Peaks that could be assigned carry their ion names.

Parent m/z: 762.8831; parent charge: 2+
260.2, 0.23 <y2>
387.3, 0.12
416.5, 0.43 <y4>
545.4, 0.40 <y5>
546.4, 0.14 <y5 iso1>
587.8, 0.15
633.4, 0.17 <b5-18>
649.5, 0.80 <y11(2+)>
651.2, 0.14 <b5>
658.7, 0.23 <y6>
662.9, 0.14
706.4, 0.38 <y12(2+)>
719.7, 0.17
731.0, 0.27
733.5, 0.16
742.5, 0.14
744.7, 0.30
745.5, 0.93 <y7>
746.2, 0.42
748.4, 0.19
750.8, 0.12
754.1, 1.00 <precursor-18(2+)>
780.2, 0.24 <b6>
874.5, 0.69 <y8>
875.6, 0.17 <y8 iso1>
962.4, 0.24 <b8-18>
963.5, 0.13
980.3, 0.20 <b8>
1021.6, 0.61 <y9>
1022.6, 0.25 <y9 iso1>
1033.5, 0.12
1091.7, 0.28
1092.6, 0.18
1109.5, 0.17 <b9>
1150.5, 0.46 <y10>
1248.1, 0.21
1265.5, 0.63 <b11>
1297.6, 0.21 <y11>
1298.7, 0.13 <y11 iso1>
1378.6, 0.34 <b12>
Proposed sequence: INM(ox)EFESIEGVIK (almost certain)
Monoisotopic mass: 1523.7541 Da
Error: -1.6 ppm
Explained intensity: 75%
Backbone bonds with an ion: 11 of 12
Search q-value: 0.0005
Protein: Molecular chaperone HtpG (SAMN02745229_01475, A0A1M5YH52)
Organism: Butyrivibrio fibrisolvens

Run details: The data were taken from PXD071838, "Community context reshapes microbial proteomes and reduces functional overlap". Pellets sonicated, supernatant proteins enriched with StrataClean beads; SDS-PAGE lanes cut and in-gel digested (pairwise pellets: S-Trap plus basic pH RP fractionation). C18 nanoLC 100 min gradient, CID on LTQ Orbitrap, Orbitrap Velos Pro or Orbitrap Elite. Proteins were cut into peptides with trypsin. Fragment ions were generated by CID. The fragment scans are low resolution (about ±0.5 m/z).